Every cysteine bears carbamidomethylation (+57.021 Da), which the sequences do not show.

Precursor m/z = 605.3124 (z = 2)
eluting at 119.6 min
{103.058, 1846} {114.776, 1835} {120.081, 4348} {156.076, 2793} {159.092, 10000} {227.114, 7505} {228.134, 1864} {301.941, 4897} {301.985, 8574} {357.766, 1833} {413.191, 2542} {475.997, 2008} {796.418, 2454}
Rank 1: GAVWGNIVWAH, probability 0.99
PTMs: none; Chemical formula: C58H80N16O13; Monoisotopic mass: 1208.6091 Da; Share of listed intensity explained: 52%; Cleavages seen: 5 of 10; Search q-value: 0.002; Precursor neutral mass: 1208.610 Da; Termini: one end was not made by the enzyme; Stretches of unproven order: G1-V3, G5-V8
Peak annotations:
159.092 immonium W
227.114 y_2
156.076 y_1
413.191 y_3
796.418 y_7
228.134 b_3

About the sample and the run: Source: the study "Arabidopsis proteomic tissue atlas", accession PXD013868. Sample organism: Arabidopsis thaliana. Tissues homogenized, trypsin digested; full proteome fractionated by hydrophilic strong anion exchange (24 fractions), phosphopeptides IMAC-enriched and basic RP fractionated; native SEC (Superose 6, 80 fractions); DDA on Q Exactive HF. Experimental condition: strain: Columbia-0; genotype: wild type. Peptides were produced with trypsin as the protease. The fragmentation method was HCD, and the measurements were made on Q Exactive HF.